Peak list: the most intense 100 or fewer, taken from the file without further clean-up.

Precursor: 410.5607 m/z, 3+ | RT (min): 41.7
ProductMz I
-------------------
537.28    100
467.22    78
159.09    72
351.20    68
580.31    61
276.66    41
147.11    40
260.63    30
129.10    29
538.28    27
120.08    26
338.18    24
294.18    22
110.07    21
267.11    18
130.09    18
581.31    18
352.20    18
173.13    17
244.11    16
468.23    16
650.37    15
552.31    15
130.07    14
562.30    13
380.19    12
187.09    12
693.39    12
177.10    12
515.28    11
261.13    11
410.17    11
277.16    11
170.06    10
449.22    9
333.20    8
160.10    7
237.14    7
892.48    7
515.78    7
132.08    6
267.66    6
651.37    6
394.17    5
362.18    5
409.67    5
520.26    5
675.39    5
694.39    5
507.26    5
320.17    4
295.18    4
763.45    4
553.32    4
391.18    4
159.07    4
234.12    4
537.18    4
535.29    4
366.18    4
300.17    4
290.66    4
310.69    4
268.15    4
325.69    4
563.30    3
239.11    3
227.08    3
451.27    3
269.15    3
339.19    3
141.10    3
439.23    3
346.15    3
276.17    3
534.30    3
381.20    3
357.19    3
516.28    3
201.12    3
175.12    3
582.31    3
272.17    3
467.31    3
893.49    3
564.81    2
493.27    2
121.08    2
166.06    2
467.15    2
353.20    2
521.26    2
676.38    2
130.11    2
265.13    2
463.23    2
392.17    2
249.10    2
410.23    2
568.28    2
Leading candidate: TVHEILWGFK (firm)
Chemical formula: C60H88N14O14 | Matched intensity: 82% | Backbone bonds with an ion: 9 of 9 | Order not shown by the fragments: none
Identified fragments:
147.11  y1
294.18  y2
351.20  y3
537.28  y4
269.15  y4++
650.37  y5
325.69  y5++
763.45  y6
515.28  y8++
564.81  y9++
201.12  b2
338.18  b3
467.22  b4
234.12  b4++
580.31  b5
290.66  b5++
693.39  b6
129.10  y1-H2O
130.09  y1-NH3
276.17  y2-H2O
520.26  y4-NH3
260.63  y4-NH3++
320.17  b3-H2O
449.22  b4-H2O
562.30  b5-H2O
675.39  b6-H2O
173.13  a2
439.23  a4
552.31  a5
237.14  int(VH)
239.11  int(HE-CO)
244.11  int(WG)
249.10  int(HE-H2O)
267.11  int(HE)
272.17  int(LW-CO)
300.17  int(LW)
357.19  int(LWG)
362.18  int(HEI-H2O)
366.18  int(VHE)
380.19  int(HEI)
391.18  int(WGF)
110.07  immonium H
120.08  immonium F
159.09  immonium W
121.08  immonium F isotope
130.11  y1-H2O isotope
160.10  immonium W isotope
261.13  y4-NH3++ isotope
295.18  y2 isotope
339.19  b3 isotope
352.20  y3 isotope
353.20  y3 2nd isotope
381.20  int(HEI) isotope
468.23  b4 isotope
515.78  y8++ isotope
516.28  y8++ 2nd isotope
521.26  y4-NH3 isotope
538.28  y4 isotope
553.32  a5 isotope
563.30  b5-H2O isotope
581.31  b5 isotope
582.31  b5 2nd isotope
651.37  y5 isotope
694.39  b6 isotope

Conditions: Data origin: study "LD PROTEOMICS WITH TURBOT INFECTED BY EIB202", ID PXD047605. Sample: Scophthalmus maximus. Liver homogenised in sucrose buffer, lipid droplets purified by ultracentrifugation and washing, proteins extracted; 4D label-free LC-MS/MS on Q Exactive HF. Sample conditions: material: liver lipid droplets; time: 48 hours post-injection; treatment: PBS injection (control). Protease: trypsin. Acquisition details: instrument Q Exactive HF, fragmentation HCD.